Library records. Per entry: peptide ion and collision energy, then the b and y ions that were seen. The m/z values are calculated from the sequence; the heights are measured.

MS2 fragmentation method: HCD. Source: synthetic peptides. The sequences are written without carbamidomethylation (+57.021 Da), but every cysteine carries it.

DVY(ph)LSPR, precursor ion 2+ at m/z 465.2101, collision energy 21
    715.317,100 y5
    658.248,2 b5
    571.216,6 b4
    472.288,33 y4
    458.132,27 b3
    407.697,10 y6^2
    359.204,23 y3
    272.172,11 y2
    215.103,30 b2
    175.119,2 y1

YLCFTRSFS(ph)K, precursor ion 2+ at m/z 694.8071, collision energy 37
    928.435,23 b7
    841.403,29 b6
    437.185,44 b3
    277.155,100 b2
    147.113,63 y1

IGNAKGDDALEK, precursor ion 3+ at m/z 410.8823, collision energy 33
    946.484,12 y9
    875.447,23 y8
    842.400,15 b9
    747.352,100 y7
    690.330,7 y6
    575.304,12 y5
    559.278,66 y11^2
    530.767,11 y10^2
    473.746,19 y9^2
    460.277,21 y4
    438.227,18 y8^2
    389.239,12 y3
    285.156,2 b3
    276.155,30 y2
    171.113,8 b2
    147.113,41 y1

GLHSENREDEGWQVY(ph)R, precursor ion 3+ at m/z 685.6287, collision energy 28
    1224.524,4 b11
    1017.419,6 y7
    942.887,19 y14^2
    888.376,12 y6
    874.357,100 y13^2
    831.355,14 y5
    830.841,12 y12^2
    819.369,1 b14^2
    769.835,6 b13^2
    766.320,11 y11^2
    709.298,1 y10^2
    705.805,6 b12^2
    645.276,9 y4
    612.766,8 b11^2
    584.255,8 b10^2
    519.734,10 b9^2
    517.217,12 y3
    418.149,6 y2
    416.181,1 y5^2
    395.204,5 b4
    308.172,30 b3
    175.119,6 y1

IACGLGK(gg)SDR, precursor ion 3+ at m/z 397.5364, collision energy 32
    1006.473,2 y8
    846.443,90 y7
    789.421,49 y6
    676.337,100 y5
    619.316,44 y4
    539.259,1 y9^2
    515.265,1 b5
    503.740,13 y8^2
    423.725,5 y7^2
    402.181,6 b4
    395.214,9 y6^2
    377.178,61 y3
    345.159,3 b3
    338.672,6 y5^2
    310.162,11 y4^2
    290.146,9 y2
    185.128,15 b2
    175.119,30 y1